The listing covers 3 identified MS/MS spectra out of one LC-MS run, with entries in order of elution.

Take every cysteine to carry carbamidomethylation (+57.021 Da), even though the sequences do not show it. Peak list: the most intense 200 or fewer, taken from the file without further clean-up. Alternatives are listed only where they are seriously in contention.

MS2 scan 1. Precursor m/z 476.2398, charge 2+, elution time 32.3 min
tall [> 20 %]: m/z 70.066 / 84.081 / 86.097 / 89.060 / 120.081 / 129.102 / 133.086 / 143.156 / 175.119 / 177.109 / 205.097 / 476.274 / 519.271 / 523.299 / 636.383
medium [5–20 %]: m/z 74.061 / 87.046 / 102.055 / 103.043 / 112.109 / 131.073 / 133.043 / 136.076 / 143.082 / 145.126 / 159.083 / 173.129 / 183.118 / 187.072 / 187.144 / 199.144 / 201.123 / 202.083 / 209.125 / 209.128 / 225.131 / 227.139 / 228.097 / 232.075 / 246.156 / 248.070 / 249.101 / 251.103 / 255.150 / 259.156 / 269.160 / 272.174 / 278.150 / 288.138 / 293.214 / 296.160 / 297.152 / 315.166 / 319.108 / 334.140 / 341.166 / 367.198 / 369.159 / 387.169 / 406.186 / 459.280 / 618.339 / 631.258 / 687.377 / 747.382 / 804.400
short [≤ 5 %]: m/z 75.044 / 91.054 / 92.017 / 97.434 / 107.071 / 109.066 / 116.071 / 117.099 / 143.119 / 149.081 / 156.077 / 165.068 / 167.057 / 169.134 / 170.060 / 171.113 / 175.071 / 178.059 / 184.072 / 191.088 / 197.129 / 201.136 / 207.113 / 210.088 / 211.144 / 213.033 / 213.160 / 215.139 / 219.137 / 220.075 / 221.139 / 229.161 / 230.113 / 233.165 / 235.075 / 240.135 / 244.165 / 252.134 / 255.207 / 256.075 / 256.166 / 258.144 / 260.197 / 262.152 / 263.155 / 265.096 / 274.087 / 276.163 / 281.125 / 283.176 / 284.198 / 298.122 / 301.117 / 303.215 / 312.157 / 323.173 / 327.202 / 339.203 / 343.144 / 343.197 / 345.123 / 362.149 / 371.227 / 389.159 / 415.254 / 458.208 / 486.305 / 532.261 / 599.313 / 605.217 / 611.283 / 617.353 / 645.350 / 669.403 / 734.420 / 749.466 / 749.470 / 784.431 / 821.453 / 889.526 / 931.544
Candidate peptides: {"FGEVLCAR": "99%"}
Formula: C41H66N12O12S; From protein: Helicase ATP-binding domain-containing protein (LOC112282469, A0A2K1KLE9); Observed mass: 950.465 Da
Identified fragments: y1 175.119; y2 246.156; y3 406.186; y4 519.271; y5 618.339; y6 747.382; y7 804.400; b2 205.097; b3 334.140; y3-NH3 389.159; imm L/I 86.097; imm E 102.055; imm F 120.081; imm C(cam) 133.043

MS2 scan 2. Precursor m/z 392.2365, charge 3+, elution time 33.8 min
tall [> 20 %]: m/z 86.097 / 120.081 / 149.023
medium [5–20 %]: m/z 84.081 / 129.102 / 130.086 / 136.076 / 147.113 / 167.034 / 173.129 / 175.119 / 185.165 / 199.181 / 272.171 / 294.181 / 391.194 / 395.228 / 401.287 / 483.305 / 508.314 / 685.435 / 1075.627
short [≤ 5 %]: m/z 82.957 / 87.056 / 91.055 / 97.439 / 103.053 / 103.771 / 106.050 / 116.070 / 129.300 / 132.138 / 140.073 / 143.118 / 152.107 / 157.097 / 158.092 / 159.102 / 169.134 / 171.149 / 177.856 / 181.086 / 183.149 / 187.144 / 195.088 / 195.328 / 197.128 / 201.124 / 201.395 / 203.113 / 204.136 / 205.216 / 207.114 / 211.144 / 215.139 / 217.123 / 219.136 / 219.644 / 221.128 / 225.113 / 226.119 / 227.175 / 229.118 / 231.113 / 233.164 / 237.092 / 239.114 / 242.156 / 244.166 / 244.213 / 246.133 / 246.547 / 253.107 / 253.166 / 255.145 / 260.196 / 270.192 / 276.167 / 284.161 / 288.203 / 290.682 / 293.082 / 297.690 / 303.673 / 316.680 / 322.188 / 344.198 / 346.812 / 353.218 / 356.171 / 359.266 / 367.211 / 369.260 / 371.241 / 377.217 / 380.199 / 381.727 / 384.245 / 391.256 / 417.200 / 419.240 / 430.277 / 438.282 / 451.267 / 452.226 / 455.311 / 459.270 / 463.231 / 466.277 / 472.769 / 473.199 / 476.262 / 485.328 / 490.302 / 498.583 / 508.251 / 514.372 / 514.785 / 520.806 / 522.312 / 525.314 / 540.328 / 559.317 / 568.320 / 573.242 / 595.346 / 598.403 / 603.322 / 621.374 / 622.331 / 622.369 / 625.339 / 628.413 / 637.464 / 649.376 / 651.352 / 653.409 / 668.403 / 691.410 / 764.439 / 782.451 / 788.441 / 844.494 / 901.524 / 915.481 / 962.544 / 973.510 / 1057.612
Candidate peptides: {"VLRNPSLTFK": "99%"}
Formula: C54H91N15O14; From protein: Gamma-tubulin complex component (LOC112291931, A0A2K1JIM5); Observed mass: 1173.688 Da
Identified fragments: y1 147.113; y2 294.181; y3 395.228; y4 508.314; y5 595.346; y8 962.544; y9 1075.627; b3 369.260; b4 483.305; b4^2 242.156; b5^2 290.682; y1-H2O 129.102; y1-NH3 130.086; y3-H2O 377.217; y4-H2O 490.302; y8-H2O^2 472.769; y9-H2O 1057.612; b4-NH3 466.277; b6-H2O 649.376; a2 185.165; a4 455.311; imm K-NH3 84.081; imm L/I 86.097; imm N 87.056; imm F 120.081

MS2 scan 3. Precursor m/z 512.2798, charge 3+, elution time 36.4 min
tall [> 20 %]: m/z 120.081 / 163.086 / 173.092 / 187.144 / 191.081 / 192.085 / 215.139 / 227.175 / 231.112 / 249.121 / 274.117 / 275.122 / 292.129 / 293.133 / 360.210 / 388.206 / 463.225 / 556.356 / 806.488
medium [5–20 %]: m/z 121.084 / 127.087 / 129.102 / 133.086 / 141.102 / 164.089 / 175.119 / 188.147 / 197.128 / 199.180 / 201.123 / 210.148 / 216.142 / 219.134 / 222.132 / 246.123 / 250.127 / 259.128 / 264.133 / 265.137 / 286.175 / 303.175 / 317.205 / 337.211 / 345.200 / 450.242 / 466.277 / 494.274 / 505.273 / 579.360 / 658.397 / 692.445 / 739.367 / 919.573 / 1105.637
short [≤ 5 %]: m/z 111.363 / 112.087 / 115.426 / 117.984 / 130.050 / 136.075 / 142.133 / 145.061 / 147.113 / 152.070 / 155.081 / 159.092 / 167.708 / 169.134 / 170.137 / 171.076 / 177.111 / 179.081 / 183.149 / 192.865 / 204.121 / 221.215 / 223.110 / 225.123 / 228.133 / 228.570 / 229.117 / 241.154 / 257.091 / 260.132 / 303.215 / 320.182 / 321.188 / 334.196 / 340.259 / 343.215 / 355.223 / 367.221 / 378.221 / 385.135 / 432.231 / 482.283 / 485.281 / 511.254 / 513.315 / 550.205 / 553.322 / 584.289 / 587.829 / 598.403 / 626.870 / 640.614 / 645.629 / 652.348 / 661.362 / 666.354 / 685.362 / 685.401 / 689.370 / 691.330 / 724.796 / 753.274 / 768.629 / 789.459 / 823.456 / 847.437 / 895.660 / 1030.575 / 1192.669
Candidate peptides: {"NVESGEINILYKR": "90%"}
Formula: C67H111N19O22; Observed mass: 1533.818 Da
Identified fragments: y1 175.119; y2 303.215; y3 466.277; y4 579.360; y5 692.445; y6 806.488; y7 919.573; y9 1105.637; y9^2 553.322; y10 1192.669; y11^2 661.362; y6-NH3 789.459; y10-H2O^2 587.829; y11-H2O^2 652.348; imm R-NH3 112.087; imm Y 136.075

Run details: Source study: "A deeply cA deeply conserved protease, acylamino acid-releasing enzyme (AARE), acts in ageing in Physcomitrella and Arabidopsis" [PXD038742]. Protonema extracts; anti-GFP (GFP-Trap) immunoprecipitation of Citrine-tagged AARE; SDS-PAGE band excision or on-bead trypsin digestion, C18 StageTips; nanoLC-MS/MS on Orbitrap Q Exactive Plus; Mascot and MaxQuant label-free quantification. Sample conditions: organism: Physcomitrella patens. Enzymatic digestion was performed using trypsin.